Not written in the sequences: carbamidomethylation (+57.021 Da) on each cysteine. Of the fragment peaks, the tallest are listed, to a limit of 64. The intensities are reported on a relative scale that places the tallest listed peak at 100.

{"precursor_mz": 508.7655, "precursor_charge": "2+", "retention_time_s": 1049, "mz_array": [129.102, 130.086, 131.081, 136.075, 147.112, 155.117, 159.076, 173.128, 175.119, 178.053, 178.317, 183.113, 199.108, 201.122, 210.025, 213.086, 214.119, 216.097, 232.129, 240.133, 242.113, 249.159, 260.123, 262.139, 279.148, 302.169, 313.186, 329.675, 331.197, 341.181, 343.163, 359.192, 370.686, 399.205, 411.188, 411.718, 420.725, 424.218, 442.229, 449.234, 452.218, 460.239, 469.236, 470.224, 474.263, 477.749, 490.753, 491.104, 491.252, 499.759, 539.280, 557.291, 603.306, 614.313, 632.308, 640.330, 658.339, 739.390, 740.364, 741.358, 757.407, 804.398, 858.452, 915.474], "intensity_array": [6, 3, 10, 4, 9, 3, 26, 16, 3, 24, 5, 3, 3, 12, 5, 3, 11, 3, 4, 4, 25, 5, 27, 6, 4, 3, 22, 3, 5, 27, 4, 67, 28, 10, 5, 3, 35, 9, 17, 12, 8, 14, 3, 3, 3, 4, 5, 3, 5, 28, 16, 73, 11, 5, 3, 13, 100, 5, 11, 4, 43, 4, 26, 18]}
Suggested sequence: TGTVTPTPDK
Chance of being right: 99%
Modifications: none
Molecular formula: C43H73N11O17
Precursor mass error: -2.1 ppm
Share of listed intensity explained: 75%
Cleavages seen: 9 of 9
Order not fixed by the main ion series: none
Explained peaks: {"147.112": "y1", "262.139": "y2", "279.148": "y5²⁺", "329.675": "y6²⁺", "757.407": "y7", "858.452": "y8", "915.474": "y9", "159.076": "b2", "260.123": "b3", "359.192": "b4", "460.239": "b5", "557.291": "b6", "658.339": "b7", "129.102": "y1-H2O", "130.086": "y1-NH3", "739.390": "y7-H2O", "420.725": "y8-H2O²⁺", "449.234": "y9-H2O²⁺", "242.113": "b3-H2O", "341.181": "b4-H2O", "442.229": "b5-H2O", "539.280": "b6-H2O", "640.330": "b7-H2O", "131.081": "a2", "232.129": "a3", "331.197": "a4", "499.759": "prec-H2O²⁺", "173.128": "int. TV-CO", "183.113": "int. TV-H2O", "199.108": "int. TP", "201.122": "int. TV", "213.086": "int. PD", "302.169": "int. TVT", "411.188": "int. PTPD"}

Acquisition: Proteins were proteolysed with trypsin. MS instrument: LTQ Orbitrap Elite | fragmentation: HCD.